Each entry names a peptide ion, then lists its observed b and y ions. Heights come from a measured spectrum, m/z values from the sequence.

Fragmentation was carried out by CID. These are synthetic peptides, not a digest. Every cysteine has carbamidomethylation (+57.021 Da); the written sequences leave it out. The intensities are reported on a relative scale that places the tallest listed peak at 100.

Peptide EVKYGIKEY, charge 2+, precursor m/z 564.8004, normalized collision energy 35
182.081 : 12 y1
229.118 : 3 b2
311.124 : 10 y2
357.213 : 6 b3
386.697 : 1 y6++
439.219 : 30 y3
450.745 : 55 y7++
474.263 : 100 b8++
500.279 : 77 y8++
520.277 : 11 b4
552.303 : 4 y4
577.298 : 2 b5
609.324 : 40 y5
690.382 : 14 b6
772.388 : 52 y6
818.477 : 22 b7
900.483 : 27 y7
947.520 : 18 b8
999.551 : 1 y8

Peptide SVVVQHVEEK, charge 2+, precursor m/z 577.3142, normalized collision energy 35
187.108 : 15 b2
276.155 : 12 y2
286.176 : 25 b3
385.196 : 11 y6++
385.245 : 11 b4
405.198 : 76 y3
434.730 : 13 y7++
439.740 : 1 b8++
484.264 : 100 y8++
504.261 : 13 b9++
504.266 : 13 y4
513.303 : 3 b5
533.798 : 4 y9++
641.325 : 33 y5
650.362 : 8 b6
749.430 : 13 b7
769.384 : 41 y6
868.452 : 50 y7
878.473 : 30 b8
967.521 : 30 y8
1007.516 : 16 b9
1066.589 : 1 y9

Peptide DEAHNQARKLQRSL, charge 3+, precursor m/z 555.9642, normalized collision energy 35
188.121 : 1 y3++
219.134 : 6 y2
227.090 : 4 b4++
245.077 : 15 b2
252.150 : 1 y4++
284.112 : 1 b5++
308.692 : 2 y5++
316.114 : 8 b3
348.141 : 4 b6++
375.235 : 4 y3
453.173 : 16 b4
461.710 : 14 b8++
486.309 : 26 y8++
503.294 : 59 y4
525.757 : 45 b9++
550.338 : 39 y9++
567.216 : 6 b5
582.299 : 6 b10++
607.360 : 100 y10++
616.378 : 12 y5
646.329 : 6 b11++
675.889 : 85 y11++
695.274 : 5 b6
711.408 : 92 y12++
724.379 : 9 b12++
744.473 : 12 y6
767.895 : 24 b13++
775.929 : 19 y13++
900.574 : 3 y7
922.413 : 2 b8
971.611 : 1 y8
1099.669 : 1 y9

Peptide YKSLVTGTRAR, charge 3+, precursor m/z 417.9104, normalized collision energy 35
146.586 : 1 b2++
175.119 : 1 y1
190.102 : 1 b3++
246.156 : 1 y2
252.156 : 1 y4++
280.667 : 1 y5++
292.166 : 8 b2
296.179 : 1 b5++
331.191 : 1 y6++
375.213 : 1 b7++
379.198 : 1 b3
380.725 : 3 y7++
402.257 : 1 y3
425.737 : 1 b8++
480.783 : 100 y9++
492.282 : 1 b4
503.305 : 1 y4
539.306 : 1 b10++
544.830 : 5 y10++
560.326 : 1 y5
591.350 : 1 b5
661.374 : 1 y6
692.398 : 1 b6
749.419 : 1 b7
760.442 : 1 y7
850.467 : 1 b8
873.526 : 1 y8
960.559 : 1 y9